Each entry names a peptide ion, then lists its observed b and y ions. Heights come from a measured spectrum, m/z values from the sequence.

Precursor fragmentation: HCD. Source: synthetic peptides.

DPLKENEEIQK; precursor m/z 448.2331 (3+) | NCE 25
1068.521:0.01 "b9+"
1017.521:0.01 "y8+"
955.437:0.05 "b8+"
889.426:0.10 "y7+"
826.394:0.04 "b7+"
760.384:0.04 "y6+"
697.352:0.04 "b6+"
646.341:0.08 "y5+"
614.333:0.20 "y10++"
598.793:0.01 "b10++"
583.309:0.04 "b5+"
565.806:1.00 "y9++"
534.764:0.01 "b9++"
517.298:0.32 "y4+"
509.264:0.50 "y8++"
478.222:0.07 "b8++"
454.266:0.02 "b4+"
445.217:0.01 "y7++"
413.701:0.06 "b7++"
388.255:0.31 "y3+"
380.695:0.02 "y6++"
349.179:0.02 "b6++"
326.171:0.07 "b3+"
323.674:0.01 "y5++"
292.158:0.01 "b5++"
275.171:0.13 "y2+"
259.153:0.02 "y4++"
227.637:0.01 "b4++"
213.087:0.20 "b2+"
194.631:0.02 "y3++"
147.113:0.23 "y1+"

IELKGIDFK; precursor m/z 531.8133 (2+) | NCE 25
949.535:0.06 "y8+"
916.514:0.05 "b8+"
820.493:0.33 "y7+"
769.445:0.79 "b7+"
707.409:0.13 "y6+"
654.419:0.03 "b6+"
579.314:0.17 "y5+"
541.334:0.02 "b5+"
522.292:0.02 "y4+"
484.313:0.02 "b4+"
475.271:0.11 "y8++"
410.750:0.23 "y7++"
409.208:0.03 "y3+"
356.218:0.06 "b3+"
354.208:0.01 "y6++"
294.181:1.00 "y2+"
243.134:0.30 "b2+"
147.113:0.08 "y1+"

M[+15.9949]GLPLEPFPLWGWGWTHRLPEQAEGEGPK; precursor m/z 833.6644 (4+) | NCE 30
1402.683:0.08 "y24++"
1338.161:0.50 "y23++"
1289.635:0.06 "y22++"
1216.101:0.52 "y21++"
1167.574:0.12 "y20++"
1111.032:0.33 "y19++"
1041.485:0.09 "y10+"
1017.993:0.50 "y18++"
1005.503:0.07 "y26+++"
989.482:0.12 "y17++"
935.458:0.05 "y24+++"
901.449:0.06 "b8+"
896.442:0.24 "y16++"
892.443:0.15 "y23+++"
882.442:0.04 "b22+++"
867.932:0.08 "y15++"
860.092:0.08 "y22+++"
815.389:0.06 "y8+"
811.070:0.29 "y21+++"
774.892:0.10 "y14++"
741.024:0.08 "y19+++"
724.368:0.07 "y13++"
687.331:0.03 "y7+"
657.328:0.11 "b6+"
655.839:0.04 "y12++"
616.294:0.03 "y6+"
597.964:0.03 "y16+++"
528.285:0.06 "b5+"
487.251:0.15 "y5+"
415.201:0.04 "b4+"
318.148:1.00 "b3+"
301.187:0.18 "y3+"
244.166:0.06 "y2+"
205.064:0.66 "b2+"
147.113:0.09 "y1+"

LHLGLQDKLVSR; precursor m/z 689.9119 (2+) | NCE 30
1128.674:0.95 "y10+"
1018.604:0.03 "b9+"
1015.589:0.82 "y9+"
958.568:0.10 "y8+"
845.484:0.19 "y7+"
777.425:0.03 "b7+"
717.425:0.10 "y6+"
633.370:0.67 "y11++"
602.398:0.17 "y5+"
564.840:0.44 "y10++"
534.340:0.10 "b5+"
474.303:0.04 "y4+"
421.256:0.05 "b4+"
364.234:0.42 "b3+"
361.219:0.03 "y3+"
262.151:0.03 "y2+"
251.150:1.00 "b2+"
175.119:0.12 "y1+"

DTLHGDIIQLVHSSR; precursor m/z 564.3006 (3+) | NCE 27
1205.652:0.10 "b11+"
1106.584:0.17 "b10+"
993.500:0.35 "b9+"
939.537:0.03 "y8+"
865.441:0.33 "b8+"
826.453:0.28 "y7+"
752.357:0.54 "b7+"
737.910:0.11 "y13++"
698.394:0.43 "y6+"
681.368:0.71 "y12++"
671.859:0.10 "b12++"
639.273:0.11 "b6+"
612.838:0.74 "y11++"
603.330:0.03 "b11++"
585.310:0.64 "y5+"
584.328:0.05 "y10++"
553.796:0.18 "b10++"
526.814:0.09 "y9++"
524.246:0.03 "b5+"
497.254:0.34 "b9++"
486.242:1.00 "y4+"
470.272:0.10 "y8++"
467.225:0.21 "b4+"
433.224:0.12 "b8++"
413.730:0.15 "y7++"
376.682:0.02 "b7++"
349.701:0.14 "y6++"
349.183:0.27 "y3+"
293.159:0.19 "y5++"
262.151:0.05 "y2+"
243.625:0.32 "y4++"
217.082:0.13 "b2+"
175.119:0.03 "y1+"

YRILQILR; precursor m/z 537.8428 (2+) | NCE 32
900.567:0.37 "b7+"
787.482:0.32 "b6+"
755.514:0.56 "y6+"
674.398:0.25 "b5+"
642.430:0.33 "y5+"
546.340:0.08 "b4+"
456.311:0.09 "y7++"
450.787:0.01 "b7++"
433.256:0.04 "b3+"
401.287:0.09 "y3+"
394.245:0.05 "b6++"
378.261:0.01 "y6++"
337.703:0.10 "b5++"
320.172:0.21 "b2+"
288.203:0.09 "y2+"
175.119:1.00 "y1+"

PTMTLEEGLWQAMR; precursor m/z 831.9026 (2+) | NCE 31
1464.697:0.40 "y12+"
1333.657:0.23 "y11+"
1232.609:0.48 "y10+"
1119.525:1.00 "y9+"
990.483:0.78 "y8+"
861.440:0.83 "y7+"
691.334:0.42 "y5+"
431.196:0.24 "b4+"
377.197:0.15 "y3+"
330.148:0.14 "b3+"
199.108:0.51 "b2+"
175.119:0.54 "y1+"

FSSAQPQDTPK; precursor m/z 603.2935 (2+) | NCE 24
1058.511:0.11 "y10+"
971.479:0.30 "y9+"
884.447:0.14 "y8+"
813.410:0.18 "y7+"
685.352:1.00 "y6+"
588.299:0.05 "y5+"
529.759:0.10 "y10++"
521.235:0.23 "b5+"
486.243:0.08 "y9++"
460.240:0.06 "y4+"
442.727:0.03 "y8++"
407.209:0.03 "y7++"
393.177:0.05 "b4+"
345.213:0.07 "y3+"
322.140:0.03 "b3+"
244.166:0.11 "y2+"
235.108:0.22 "b2+"
147.113:0.23 "y1+"

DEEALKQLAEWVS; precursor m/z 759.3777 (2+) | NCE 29
1313.637:0.19 "b11+"
1273.679:0.01 "y11+"
1144.636:0.02 "y10+"
1127.558:1.00 "b10+"
1073.599:0.02 "y9+"
998.515:0.18 "b9+"
960.515:0.06 "y8+"
927.478:0.18 "b8+"
832.420:0.01 "y7+"
814.394:0.10 "b7+"
706.856:0.06 "b12++"
686.336:0.05 "b6+"
657.322:0.22 "b11++"
591.277:0.01 "y5+"
564.283:0.15 "b10++"
558.241:0.18 "b5+"
520.240:0.03 "y4+"
499.761:0.10 "b9++"
464.243:0.04 "b8++"
445.157:0.24 "b4+"
407.701:0.02 "b7++"
391.198:0.14 "y3+"
374.119:0.17 "b3+"
245.077:0.18 "b2+"
205.118:0.38 "y2+"
106.050:0.02 "y1+"

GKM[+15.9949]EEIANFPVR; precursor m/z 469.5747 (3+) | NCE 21
1036.477:0.03 "b9+"
889.408:0.17 "b8+"
775.365:0.15 "b7+"
704.328:0.25 "b6+"
703.389:0.20 "y6+"
632.352:0.63 "y5+"
591.244:0.27 "b5+"
518.742:0.13 "b9++"
518.309:0.38 "y4+"
462.202:0.05 "b4+"
445.208:0.14 "b8++"
388.186:0.18 "b7++"
371.240:1.00 "y3+"
352.668:0.12 "b6++"
352.198:0.08 "y6++"
333.159:0.02 "b3+"
316.679:0.11 "y5++"
296.126:0.04 "b5++"
274.187:0.05 "y2+"
259.658:0.10 "y4++"
231.604:0.01 "b4++"
186.124:0.15 "b2+"
175.119:0.05 "y1+"

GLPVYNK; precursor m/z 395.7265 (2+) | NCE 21
620.340:0.27 "y5+"
523.287:0.02 "y4+"
424.219:0.05 "y3+"
367.216:0.01 "y6++"
310.674:1.00 "y5++"
268.166:0.01 "b3+"
261.156:0.01 "y2+"
171.113:0.07 "b2+"
147.113:0.01 "y1+"